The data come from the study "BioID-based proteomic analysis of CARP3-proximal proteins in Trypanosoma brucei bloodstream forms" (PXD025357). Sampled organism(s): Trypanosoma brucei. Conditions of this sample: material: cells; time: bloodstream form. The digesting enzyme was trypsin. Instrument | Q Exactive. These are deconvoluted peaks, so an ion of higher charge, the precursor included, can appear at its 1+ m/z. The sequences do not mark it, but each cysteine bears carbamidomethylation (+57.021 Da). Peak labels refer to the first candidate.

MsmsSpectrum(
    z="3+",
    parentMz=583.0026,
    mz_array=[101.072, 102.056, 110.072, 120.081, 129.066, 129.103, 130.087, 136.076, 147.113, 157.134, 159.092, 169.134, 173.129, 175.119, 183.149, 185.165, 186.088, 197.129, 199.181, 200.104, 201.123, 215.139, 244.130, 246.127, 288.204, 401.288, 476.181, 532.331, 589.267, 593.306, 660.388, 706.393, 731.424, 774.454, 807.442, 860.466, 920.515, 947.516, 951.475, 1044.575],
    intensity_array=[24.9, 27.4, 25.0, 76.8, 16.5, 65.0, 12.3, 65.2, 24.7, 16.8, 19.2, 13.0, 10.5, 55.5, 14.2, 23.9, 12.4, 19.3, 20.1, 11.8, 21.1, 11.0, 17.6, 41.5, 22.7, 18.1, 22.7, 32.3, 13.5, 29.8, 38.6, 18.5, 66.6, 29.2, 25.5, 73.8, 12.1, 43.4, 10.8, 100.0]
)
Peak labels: y1 at 175.119, y2 at 288.204, y3 at 401.288, y4 at 532.331, y5 at 660.388, y6 at 731.424, y7 at 860.466, b7 at 774.454, internal-NA at 186.088, internal-AQ at 200.104, imm. Q at 101.072, imm. E at 102.056, imm. Y at 136.076
ID: LKYALNALEAQMILR
Conf.: 98%
Calculated monoisotopic mass: 1745.9862 Da | Matched intensity: 40% | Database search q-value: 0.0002 | Protein: 40S ribosomal protein S4 (Tb11.02.1085, Q386F2) | Residues: 49-63